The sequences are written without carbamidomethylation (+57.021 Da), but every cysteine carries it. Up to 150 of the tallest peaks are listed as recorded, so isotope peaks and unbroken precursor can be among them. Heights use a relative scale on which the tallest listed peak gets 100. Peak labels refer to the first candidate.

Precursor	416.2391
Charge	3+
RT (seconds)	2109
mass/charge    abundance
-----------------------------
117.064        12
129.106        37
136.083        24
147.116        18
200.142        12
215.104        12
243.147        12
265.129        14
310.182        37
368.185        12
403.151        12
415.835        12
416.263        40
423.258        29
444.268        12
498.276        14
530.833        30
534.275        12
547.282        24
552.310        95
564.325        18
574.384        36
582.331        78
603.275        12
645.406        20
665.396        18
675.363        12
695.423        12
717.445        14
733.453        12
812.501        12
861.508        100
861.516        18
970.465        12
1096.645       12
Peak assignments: 147.116 y1 +K, 310.182 y2 +Y, 423.258 y3 +L, 552.310 y4 +E, 665.396 y5 +I, 861.508 y7 +PV, 530.833 y9^2+ +AK, 582.331 b6, 695.423 b7 +I, 564.325 b6-H2O, 200.142 int. AK
Best match: DAAKPVIELYK (confident)
Modifications: none
Chemical formula: C58H95N13O17
Cleavages seen: 7 of 10
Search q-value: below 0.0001
Order not shown by the fragments: D1-A2, A3-K4, P5-V6

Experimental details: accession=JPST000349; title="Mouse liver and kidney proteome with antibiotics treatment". In terms of species, the sample is from Mus musculus. Protease used: trypsin. Source instrument: TripleTOF 5600.